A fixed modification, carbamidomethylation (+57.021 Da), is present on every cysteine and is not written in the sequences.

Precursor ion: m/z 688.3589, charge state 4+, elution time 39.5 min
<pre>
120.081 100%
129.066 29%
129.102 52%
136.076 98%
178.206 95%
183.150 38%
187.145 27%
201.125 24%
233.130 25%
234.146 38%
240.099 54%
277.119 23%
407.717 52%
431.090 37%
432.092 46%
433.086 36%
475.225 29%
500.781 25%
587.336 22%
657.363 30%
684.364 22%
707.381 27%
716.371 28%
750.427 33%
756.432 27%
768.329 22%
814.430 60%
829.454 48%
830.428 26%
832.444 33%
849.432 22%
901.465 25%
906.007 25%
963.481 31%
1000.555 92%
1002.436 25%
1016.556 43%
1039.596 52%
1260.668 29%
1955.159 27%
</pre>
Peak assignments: 234.146 = y2 +SK | 657.363 = y5 +LFY | 756.432 = y6 +V | 1000.555 = y8 +PF | 500.781 = y8++ | 1260.668 = y10 +PY | 906.007 = y14++ | 129.102 = y1-H2O | 750.427 = y12-NH3++ | 240.099 = b2-NH3 | 120.081 = imm(F) | 136.076 = imm(Y)
Interpretation: QQFEVNGHFFKKPYPFVLFYSK
Probability: 90%
Calculated mass: 2749.4057 Da | Precursor error: +0.3 ppm | Explained intensity: 38% | Cleavages seen: 6 of 21 | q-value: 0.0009 | Protein match: Histone-lysine N-methyltransferase SETD5 (SETD5, Q9C0A6) | Protein positions: 309-330 | Taxon: Homo sapiens | Neutral mass: 2749.406 Da | Order not shown by the fragments: Q1-H8, F9-K12, P13-Y14, P15-F16, L18-Y20, S21-K22

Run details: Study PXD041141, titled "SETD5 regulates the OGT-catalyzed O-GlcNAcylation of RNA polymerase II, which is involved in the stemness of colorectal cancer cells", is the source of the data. The sample was taken from Homo sapiens. Sample conditions: material: cells; genotype: overexpression of Flag-tagged SETD5 and OGT; treatment: Thiamet-G (OGA inhibitor); extract: anti-FLAG immunoprecipitation, SETD5 gel band in-gel tryptic digest. Enzyme: trypsin. Instrument: Orbitrap Fusion Lumos (fragmentation by HCD).